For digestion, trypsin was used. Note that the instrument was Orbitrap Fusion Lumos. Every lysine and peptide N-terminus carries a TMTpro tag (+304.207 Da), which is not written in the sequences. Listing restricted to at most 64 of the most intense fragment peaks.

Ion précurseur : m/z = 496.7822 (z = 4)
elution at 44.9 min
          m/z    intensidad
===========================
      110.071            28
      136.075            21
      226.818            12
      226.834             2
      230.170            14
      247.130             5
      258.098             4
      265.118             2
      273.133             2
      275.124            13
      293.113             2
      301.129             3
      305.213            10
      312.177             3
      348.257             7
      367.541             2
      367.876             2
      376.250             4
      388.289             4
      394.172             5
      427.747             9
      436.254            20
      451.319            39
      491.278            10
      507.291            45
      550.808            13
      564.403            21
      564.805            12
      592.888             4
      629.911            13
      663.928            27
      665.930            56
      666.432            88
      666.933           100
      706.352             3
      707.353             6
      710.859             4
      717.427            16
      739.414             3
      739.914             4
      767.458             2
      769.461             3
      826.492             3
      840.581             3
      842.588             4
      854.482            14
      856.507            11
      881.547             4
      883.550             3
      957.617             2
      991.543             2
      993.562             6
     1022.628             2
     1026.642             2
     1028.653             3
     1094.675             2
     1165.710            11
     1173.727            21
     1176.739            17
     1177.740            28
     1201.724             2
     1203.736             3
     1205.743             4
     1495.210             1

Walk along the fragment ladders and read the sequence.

In neutral form, the 4+ precursor at m/z 496.7822 has a mass of 1983.100 Da.

y series | from C-terminus | start H2O + H+ (19.018):
y1 451.319: +432.301 = K(+304.21)
y2 564.403: +113.084 = L/I
y4 856.507: +292.104 = a mass that would fit E + Y
y5 993.562: +137.055 = H
Interval from the last y ion to the full peptide (MH+): 990.54 = a gap, not read here

In the b series, reading runs from the N-terminus and begins at a proton (1.007):
b1 436.254: +435.247 = M with the terminal +304.21
b2 507.291: +71.037 = A
b4 717.427: +210.136 = a mass that would fit L/I + P
b5 854.482: +137.055 = H
b6 991.543: +137.061 = H

What the steps support is MA(210.136 Da)HHH(292.104 Da)LK; they leave the rest open. Read L as L or I.

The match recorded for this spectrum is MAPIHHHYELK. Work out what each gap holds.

PI weighs 210.137, for the gap of 210.136.
YE weighs 292.106, for the gap of 292.104.
The peptide's calculated mass is 1983.101 Da.

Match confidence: 99%
Ion assignments:
| m/z | ion |
|---|---|
| 110.071 | imm. H |
| 136.075 | imm. Y |
| 305.213 | whole tag |
| 427.747 | b5++ |
| 436.254 | b1 |
| 451.319 | y1 |
| 507.291 | b2 |
| 564.403 | y2 |
| 564.805 | b7++ |
| 710.859 | b9++ |
| 717.427 | b4 |
| 739.414 | y9++ |
| 739.914 | y9++ iso1 |
| 826.492 | a5 |
| 854.482 | b5 |
| 856.507 | y4 |
| 991.543 | b6 |
| 993.562 | y5 |